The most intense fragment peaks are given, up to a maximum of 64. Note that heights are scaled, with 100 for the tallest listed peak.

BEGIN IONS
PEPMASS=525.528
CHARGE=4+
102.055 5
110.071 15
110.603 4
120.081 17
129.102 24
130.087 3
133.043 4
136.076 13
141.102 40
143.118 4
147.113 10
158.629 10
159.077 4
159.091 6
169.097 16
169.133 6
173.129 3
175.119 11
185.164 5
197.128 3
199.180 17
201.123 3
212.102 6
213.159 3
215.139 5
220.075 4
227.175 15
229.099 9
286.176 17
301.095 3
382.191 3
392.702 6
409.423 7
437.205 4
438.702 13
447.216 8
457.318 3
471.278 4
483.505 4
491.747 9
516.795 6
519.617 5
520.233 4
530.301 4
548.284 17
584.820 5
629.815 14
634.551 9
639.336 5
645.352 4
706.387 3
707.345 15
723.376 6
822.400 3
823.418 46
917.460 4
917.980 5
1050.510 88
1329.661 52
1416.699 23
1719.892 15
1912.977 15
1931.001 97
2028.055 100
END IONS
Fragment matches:
- y(1), 147.113
- y(10)++, 584.820
- y(15), 1719.892
- y(16)++, 917.460
- y(17), 1931.001
- y(17)++++, 483.505
- y(18), 2028.055
- b(2), 169.097
- y(1)-H2O, 129.102
- y(1)-NH3, 130.087
- y(12)-H2O, 1416.699
- y(17)-H2O, 1912.977
- a(2), 141.102
- internal TL-H2O, 197.128
- internal PN, 212.102
- internal TL, 215.139
- internal ATL, 286.176
- immonium E, 102.055
- immonium H, 110.071
- immonium F, 120.081
- immonium Y, 136.076
Rank 1: APPNATLEHFYLTSGKQPK (90%)
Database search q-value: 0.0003
Protein match: Ceramide synthase 2 (CERS2, Q96G23)
Protein positions: 78-96
Neutral mass: 2098.083 Da
Order not shown by the fragments: A5-H9, F10-P18

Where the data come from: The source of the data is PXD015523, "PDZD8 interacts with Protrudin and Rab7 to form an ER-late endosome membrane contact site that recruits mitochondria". The sample was taken from Homo sapiens. Conditions of this sample: strain: HCT116; material: cells; treatment: DSP crosslinking; extract: immunoprecipitation, on-bead tryptic digest. Enzyme: trypsin. What were the spectra measured on? Q Exactive Plus. Note that fragments of known charge are reported as if singly charged.